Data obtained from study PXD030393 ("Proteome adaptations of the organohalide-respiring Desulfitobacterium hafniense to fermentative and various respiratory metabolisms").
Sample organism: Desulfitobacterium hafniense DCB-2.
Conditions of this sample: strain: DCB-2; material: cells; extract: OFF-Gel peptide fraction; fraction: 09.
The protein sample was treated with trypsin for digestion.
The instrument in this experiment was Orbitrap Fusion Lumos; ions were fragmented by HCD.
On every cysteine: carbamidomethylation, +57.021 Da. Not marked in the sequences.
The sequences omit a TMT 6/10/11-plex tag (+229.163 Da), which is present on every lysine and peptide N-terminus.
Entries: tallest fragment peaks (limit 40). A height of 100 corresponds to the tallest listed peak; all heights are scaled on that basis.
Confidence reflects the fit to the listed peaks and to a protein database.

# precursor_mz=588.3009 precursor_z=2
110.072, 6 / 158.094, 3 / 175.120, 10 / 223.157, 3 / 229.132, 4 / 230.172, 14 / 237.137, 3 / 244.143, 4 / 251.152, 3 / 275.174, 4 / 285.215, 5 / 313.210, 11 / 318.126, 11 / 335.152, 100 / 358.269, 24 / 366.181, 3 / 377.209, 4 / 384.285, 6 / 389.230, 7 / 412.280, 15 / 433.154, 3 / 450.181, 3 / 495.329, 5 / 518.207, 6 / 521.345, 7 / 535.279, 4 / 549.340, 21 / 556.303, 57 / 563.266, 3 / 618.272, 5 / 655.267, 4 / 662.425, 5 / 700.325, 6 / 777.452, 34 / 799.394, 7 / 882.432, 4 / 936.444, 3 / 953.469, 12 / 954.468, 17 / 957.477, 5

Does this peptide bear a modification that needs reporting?
Yes. The peptide carries the following: oxidation on M1.

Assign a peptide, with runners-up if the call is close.
M[Oxidation]VHIDCR
Confidence in the match: 99%
Runners-up: none

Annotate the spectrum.
175.12 (y1+), 335.15 (y2+), 450.18 (y3+), 563.27 (y4+), 700.33 (y5+), 799.39 (y6+), 377.21 (b1+), 158.09 (y1-NH3+), 318.13 (y2-NH3+), 433.15 (y3-NH3+), 412.28 (b2-CH4SO+), 549.34 (b3-CH4SO+), 662.43 (b4-CH4SO+), 777.45 (b5-CH4SO+), 556.30 (precursor-CH4SO++), 366.18 (internal HID), 110.07 (immonium H), 230.17 (intact tag)

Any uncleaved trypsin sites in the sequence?
Missed cleavages: none.